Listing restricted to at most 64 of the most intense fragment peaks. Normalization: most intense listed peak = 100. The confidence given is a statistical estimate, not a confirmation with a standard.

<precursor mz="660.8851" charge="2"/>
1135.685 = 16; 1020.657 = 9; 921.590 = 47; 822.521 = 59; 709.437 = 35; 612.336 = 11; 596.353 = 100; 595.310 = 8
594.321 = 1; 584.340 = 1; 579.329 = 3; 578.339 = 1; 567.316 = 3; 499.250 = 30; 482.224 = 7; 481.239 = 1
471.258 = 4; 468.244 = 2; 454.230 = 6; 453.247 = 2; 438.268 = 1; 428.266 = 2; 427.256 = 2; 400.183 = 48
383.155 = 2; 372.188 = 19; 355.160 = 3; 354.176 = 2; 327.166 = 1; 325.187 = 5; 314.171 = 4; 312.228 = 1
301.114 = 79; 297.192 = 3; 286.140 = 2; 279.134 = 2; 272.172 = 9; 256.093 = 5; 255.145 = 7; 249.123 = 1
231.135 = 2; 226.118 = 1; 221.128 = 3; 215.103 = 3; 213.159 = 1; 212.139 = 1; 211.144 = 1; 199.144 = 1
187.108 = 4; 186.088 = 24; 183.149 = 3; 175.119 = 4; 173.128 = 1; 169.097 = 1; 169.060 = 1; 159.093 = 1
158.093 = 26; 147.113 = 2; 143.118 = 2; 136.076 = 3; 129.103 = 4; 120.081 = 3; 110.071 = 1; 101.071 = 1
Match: [Carbamidomethyl]-GADVVLIPAGVPR (low)
Interpreted peaks:
1135.685 = 16 y11; 1020.657 = 9 y10; 921.590 = 47 y9; 822.521 = 59 y8; 709.437 = 35 y7; 612.336 = 11 b6; 596.353 = 100 y6; 595.310 = 8 unknown
594.321 = 1 b6-H2O; 584.340 = 1 a6; 579.329 = 3 y6-NH3; 578.339 = 1 unknown; 567.316 = 3 unknown; 499.250 = 30 b5; 482.224 = 7 unknown; 481.239 = 1 b5-H2O
471.258 = 4 a5; 468.244 = 2 unknown; 454.230 = 6 unknown; 453.247 = 2 unknown; 438.268 = 1 unknown; 428.266 = 2 y4; 427.256 = 2 internal-DVVL; 400.183 = 48 b4
383.155 = 2 unknown; 372.188 = 19 a4; 355.160 = 3 unknown; 354.176 = 2 unknown; 327.166 = 1 unknown; 325.187 = 5 internal-PAGV; 314.171 = 4 internal-DVV; 312.228 = 1 internal-VVL
301.114 = 79 b3; 297.192 = 3 unknown; 286.140 = 2 internal-ADV; 279.134 = 2 unknown; 272.172 = 9 y2; 256.093 = 5 unknown; 255.145 = 7 y2-NH3; 249.123 = 1 unknown
231.135 = 2 unknown; 226.118 = 1 internal-PAG; 221.128 = 3 unknown; 215.103 = 3 internal-DV; 213.159 = 1 internal-VL; 212.139 = 1 unknown; 211.144 = 1 internal-IP; 199.144 = 1 internal-VV
187.108 = 4 internal-DV-CO; 186.088 = 24 b2; 183.149 = 3 internal-IP-CO; 175.119 = 4 y1; 173.128 = 1 unknown; 169.097 = 1 internal-PA; 169.060 = 1 unknown; 159.093 = 1 unknown
158.093 = 26 a2; 147.113 = 2 unknown; 143.118 = 2 unknown; 136.076 = 3 unknown; 129.103 = 4 unknown; 120.081 = 3 unknown; 110.071 = 1 unknown; 101.071 = 1 unknown

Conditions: Species: Verticillium dahliae JR2. Recorded for this sample: strain: JR2; material: mycelium; medium: simulated xylem medium; time: 2 days; extract: GFP pull-down eluate. Proteolysis: trypsin. Acquisition instrument: Q Exactive HF. These are deconvoluted peaks, so an ion of higher charge, the precursor included, can appear at its 1+ m/z.